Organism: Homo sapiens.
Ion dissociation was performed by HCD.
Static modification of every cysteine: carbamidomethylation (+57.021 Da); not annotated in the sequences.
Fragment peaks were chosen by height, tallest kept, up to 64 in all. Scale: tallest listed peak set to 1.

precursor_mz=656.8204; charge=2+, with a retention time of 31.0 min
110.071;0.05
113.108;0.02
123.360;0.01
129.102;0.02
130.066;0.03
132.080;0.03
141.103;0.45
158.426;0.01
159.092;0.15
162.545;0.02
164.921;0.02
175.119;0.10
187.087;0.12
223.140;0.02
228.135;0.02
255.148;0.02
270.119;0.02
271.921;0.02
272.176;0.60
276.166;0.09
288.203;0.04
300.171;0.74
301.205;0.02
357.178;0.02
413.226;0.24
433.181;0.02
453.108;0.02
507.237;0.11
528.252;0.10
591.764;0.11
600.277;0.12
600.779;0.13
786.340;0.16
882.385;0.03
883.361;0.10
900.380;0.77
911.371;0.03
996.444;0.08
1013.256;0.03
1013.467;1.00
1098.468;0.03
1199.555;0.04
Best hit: IWINEEDHTR
P(correct): 99%
Formula: C57H85N17O19
Precursor error: +4.2 ppm
Bond coverage: 8 of 9
Protein: Creatine kinase S-type, mitochondrial (CKMT2, P17540)
Organism: Homo sapiens
Precursor neutral mass: 1311.626 Da
Residues whose order the peaks leave open: none
Ion assignments:
1013.467: y8+
900.380: y7+
300.171: b2+
272.176: a2+
413.226: y3+
786.340: y6+
159.092: imm. W
600.779: y9++ iso1
600.277: y9++
507.237: y8++
591.764: y9-NH3++
175.119: y1+
528.252: y4+
883.361: y7-NH3+
276.166: y2+
996.444: y8-NH3+
110.071: imm. H
1199.555: y9+
357.178: int INE
228.135: int IN